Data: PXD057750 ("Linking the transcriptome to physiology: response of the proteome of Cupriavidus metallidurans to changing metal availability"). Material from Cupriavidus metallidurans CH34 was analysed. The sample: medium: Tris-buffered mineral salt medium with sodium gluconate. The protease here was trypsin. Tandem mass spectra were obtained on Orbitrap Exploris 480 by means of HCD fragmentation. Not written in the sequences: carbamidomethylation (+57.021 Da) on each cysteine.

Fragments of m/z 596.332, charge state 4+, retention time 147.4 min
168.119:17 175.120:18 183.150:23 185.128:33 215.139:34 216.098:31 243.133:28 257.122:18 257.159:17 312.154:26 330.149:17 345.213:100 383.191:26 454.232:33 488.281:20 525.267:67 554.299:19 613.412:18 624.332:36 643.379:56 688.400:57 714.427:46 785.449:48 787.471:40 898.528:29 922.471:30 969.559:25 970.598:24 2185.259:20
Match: ALPDVAAAVINTNYALAAGLQPTK (high, 90%)
Formula: C107H176N28O33; Calculated monoisotopic mass: 2381.2955 Da; Intensity explained: 51%; Backbone bonds with an ion: 7 of 23; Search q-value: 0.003; Observed mass: 2381.299 Da; Order taken from the database: A1-L2, P3-Y14, G19-Q21, P22-K24
Annotated peaks: 185.128 -> b2 | 312.154 -> internal PDV | 345.213 -> y3 | 383.191 -> internal PDVA | 454.232 -> internal PDVAA | 525.267 -> internal PDVAAA | 643.379 -> y6 | 714.427 -> y7 | 785.449 -> y8 | 898.528 -> y9 | 969.559 -> y10